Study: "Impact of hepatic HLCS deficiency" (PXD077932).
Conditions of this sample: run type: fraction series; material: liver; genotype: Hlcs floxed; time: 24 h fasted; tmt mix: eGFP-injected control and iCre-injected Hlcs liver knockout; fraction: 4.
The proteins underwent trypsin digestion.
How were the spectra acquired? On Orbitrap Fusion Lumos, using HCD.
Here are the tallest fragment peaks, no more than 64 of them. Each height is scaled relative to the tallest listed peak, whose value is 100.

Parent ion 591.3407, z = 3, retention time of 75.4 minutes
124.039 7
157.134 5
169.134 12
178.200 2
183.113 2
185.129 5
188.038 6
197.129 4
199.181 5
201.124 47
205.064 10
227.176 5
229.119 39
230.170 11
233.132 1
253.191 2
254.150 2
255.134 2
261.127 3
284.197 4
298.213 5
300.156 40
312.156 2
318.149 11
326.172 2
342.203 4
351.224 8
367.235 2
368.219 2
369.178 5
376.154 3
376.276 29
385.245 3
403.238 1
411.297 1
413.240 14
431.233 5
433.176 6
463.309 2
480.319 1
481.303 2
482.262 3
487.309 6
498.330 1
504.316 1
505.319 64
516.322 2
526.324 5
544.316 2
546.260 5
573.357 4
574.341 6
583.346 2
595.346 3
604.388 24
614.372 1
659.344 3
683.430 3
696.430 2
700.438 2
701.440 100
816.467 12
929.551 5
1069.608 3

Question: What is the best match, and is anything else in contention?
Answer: DLAILLGM[Oxidation]LDPVEK[TMT6plex]
Confidence: 98%

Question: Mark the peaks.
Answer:
701.44  y4
505.32  y2
201.12  a2
300.16  b3
229.12  b2
376.28  y1
604.39  y3
413.24  b4
169.13  int PV-CO
816.47  y5
318.15  int LGM[Oxidation]
230.17  tag ion
205.06  int GM[Oxidation]
351.22  y4^2+
433.18  int GM[Oxidation]LD
487.31  y2-H2O
929.55  y6
298.21  int LAI
431.23  int LLGM[Oxidation]
526.32  b5
199.18  int IL-CO
157.13  int LA-CO
227.18  int IL
185.13  int LA
197.13  int PV
284.20  int LLG
376.15  int M[Oxidation]LD
385.25  a4
683.43  y4-H2O
261.13  int M[Oxidation]L
1069.61  y8-CH4SO
312.16  int DPV
696.43  b7
326.17  int LDP
233.13  int M[Oxidation]L-CO
498.33  a5
411.30  int LAIL

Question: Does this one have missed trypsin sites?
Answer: None.

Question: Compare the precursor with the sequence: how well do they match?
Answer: We calculate m/z 591.3407, so the error is -0.1 ppm.

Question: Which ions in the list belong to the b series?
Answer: b2, b3, b4, b5 and b7.

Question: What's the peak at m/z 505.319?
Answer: m/z 505.319 is due to y2, that is, the last 2 residues (EK), charge 1+.